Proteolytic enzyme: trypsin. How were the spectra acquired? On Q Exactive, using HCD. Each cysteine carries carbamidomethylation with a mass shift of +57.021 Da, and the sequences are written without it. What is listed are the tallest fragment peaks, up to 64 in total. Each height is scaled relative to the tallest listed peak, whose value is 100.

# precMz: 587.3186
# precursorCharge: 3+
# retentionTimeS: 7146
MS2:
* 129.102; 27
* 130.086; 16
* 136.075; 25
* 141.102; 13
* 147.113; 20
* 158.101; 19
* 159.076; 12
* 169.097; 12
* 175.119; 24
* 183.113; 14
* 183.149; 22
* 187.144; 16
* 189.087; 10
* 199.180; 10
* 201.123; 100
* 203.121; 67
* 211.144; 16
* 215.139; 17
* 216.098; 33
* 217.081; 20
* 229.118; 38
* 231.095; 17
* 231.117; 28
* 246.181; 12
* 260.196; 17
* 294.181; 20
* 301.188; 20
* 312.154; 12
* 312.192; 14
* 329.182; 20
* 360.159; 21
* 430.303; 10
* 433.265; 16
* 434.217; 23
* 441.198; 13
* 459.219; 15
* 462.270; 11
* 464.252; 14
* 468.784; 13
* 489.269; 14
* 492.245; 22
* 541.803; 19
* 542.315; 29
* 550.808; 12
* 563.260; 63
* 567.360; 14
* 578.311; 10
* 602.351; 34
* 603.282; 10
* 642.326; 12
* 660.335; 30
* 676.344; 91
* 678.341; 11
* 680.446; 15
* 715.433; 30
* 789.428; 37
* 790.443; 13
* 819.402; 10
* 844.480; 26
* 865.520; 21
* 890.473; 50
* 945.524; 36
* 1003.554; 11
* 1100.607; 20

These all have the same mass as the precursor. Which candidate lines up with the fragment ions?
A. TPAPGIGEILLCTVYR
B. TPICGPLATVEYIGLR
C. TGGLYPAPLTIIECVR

TGGLYPAPLTIIECVR, candidate C. Tally of matched b and y ions: 1 for A, 2 for B and 14 for C.

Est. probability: 0.99
What each peak is: Y immonium (136.075), b2 (159.076), y1 (175.119), b3 (216.098), int PLT-H2O (294.181), a4 (301.188), int PLT (312.192), b4 (329.182), y3 (434.217), a5 (464.252), b5 (492.245), y9-H2O^2 (541.803), y9^2 (550.808), y4 (563.260), b7-H2O (642.326), b7 (660.335), y5 (676.344), y6 (789.428), y7 (890.473), y8 (1003.554), y9 (1100.607)
Another precursor seems to contribute: MVEVLAEEAHVVTPMSEFAGQIHAIVK [z=5] - y1 (147.113), b2 (231.117), y2 (246.181), b3 (360.159), y4 (430.303), y5 (567.360), y6 (680.446), y8 (865.520)